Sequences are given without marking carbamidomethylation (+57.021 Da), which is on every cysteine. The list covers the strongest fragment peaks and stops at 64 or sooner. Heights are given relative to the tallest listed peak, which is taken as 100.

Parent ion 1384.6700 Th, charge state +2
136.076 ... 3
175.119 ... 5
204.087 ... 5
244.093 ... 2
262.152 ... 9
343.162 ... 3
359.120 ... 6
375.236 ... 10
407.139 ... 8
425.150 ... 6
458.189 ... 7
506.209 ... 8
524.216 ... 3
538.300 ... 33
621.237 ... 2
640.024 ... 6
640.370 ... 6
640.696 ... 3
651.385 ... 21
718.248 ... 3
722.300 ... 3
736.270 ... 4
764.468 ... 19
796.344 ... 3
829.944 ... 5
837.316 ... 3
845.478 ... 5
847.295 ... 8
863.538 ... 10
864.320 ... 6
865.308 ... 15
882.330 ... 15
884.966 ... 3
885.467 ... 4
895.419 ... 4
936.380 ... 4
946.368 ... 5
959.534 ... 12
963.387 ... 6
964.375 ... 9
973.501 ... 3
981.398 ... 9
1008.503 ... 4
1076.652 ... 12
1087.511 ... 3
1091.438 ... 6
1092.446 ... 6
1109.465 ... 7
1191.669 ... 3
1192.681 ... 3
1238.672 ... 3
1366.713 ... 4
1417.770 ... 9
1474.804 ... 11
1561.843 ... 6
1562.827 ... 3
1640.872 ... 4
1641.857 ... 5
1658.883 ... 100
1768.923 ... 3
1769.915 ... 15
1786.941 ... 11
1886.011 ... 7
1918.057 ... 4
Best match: CYTVDNEVQPSGPEDNVVIIYLSR isolated at M+1
P(correct): 90%
Modified residues: only the fixed ones
Formula: C120H187N31O42S
Theoretical neutral mass: 2766.3171 Da
Intensity explained: 82%
Cleavages seen: 17 of 23
Protein match: Immunoglobulin superfamily containing leucine-rich repeat protein (ISLR, O14498)
Position in protein: 369-392
Fragment ions: 1658.883 y15, 538.300 y4, 651.385 y5, 764.468 y6, 1769.915 y16-NH3, 865.308 b7-NH3, 882.330 b7, 1076.652 y9, 1786.941 y16, 1474.804 y13, 863.538 y7, 375.236 y3, 1417.770 y12, 262.152 y2, 981.398 b8, 964.375 b8-NH3, 407.139 b3-H2O, 506.209 b4-H2O, 1886.011 y17, 458.189 internal VDNE, 1109.465 b9, 1561.843 y14, 1092.446 b9-NH3, 963.387 b8-H2O, 425.150 b3, 1091.438 b9-H2O, 359.120 internal DNE, 864.320 b7-H2O, 1641.857 y15-NH3, 175.119 y1, 829.944 y15^2+, 885.467 y16-NH3^2+, 1640.872 y15-H2O, 736.270 b6-NH3, 1192.681 y10 13C, 1191.669 y10, 136.076 immonium Y, 343.162 internal NEV, 1768.923 y16-H2O, 884.966 y16-H2O^2+, 524.216 b4, 621.237 b5-H2O, 244.093 internal NE

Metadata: organism=Homo sapiens. Fragmentation used: HCD.